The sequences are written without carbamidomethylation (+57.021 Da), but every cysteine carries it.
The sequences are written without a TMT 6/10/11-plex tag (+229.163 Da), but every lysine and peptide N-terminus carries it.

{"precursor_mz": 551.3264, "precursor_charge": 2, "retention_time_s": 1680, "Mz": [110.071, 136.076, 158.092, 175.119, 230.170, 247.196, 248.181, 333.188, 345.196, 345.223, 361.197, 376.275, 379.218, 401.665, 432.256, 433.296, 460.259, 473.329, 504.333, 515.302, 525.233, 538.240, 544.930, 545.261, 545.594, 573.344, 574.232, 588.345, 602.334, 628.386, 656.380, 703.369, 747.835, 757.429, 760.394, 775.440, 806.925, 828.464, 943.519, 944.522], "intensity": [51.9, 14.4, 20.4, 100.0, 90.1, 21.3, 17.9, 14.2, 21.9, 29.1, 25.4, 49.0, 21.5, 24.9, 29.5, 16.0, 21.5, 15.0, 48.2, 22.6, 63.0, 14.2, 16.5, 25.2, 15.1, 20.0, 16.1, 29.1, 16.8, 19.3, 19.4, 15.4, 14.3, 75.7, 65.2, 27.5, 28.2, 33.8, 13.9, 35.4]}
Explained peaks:
| m/z | ion |
|---|---|
| 175.12 | y1 +R |
| 345.22 | y3 +AV |
| 345.20 | b1 +D |
| 515.30 | b3 +AV |
| 628.39 | b4 +L |
| 757.43 | b5 +E |
| 828.46 | b6 +A |
| 158.09 | y1-NH3 |
| 230.17 | tag ion |
Proposed sequence: DAVLEAVR, 99%
Mods: only the fixed ones | Calculated mass: 1100.6393 Da | Bond coverage: 6 of 7 | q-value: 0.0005 | Order not shown by the fragments: A2-V3

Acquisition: The sample was sourced from Oceanidesulfovibrio marinus. Sample details: run type: fraction series; strain: CS1; material: cells. Enzyme: trypsin. The instrument in this experiment was Q Exactive Plus; ions were fragmented by HCD.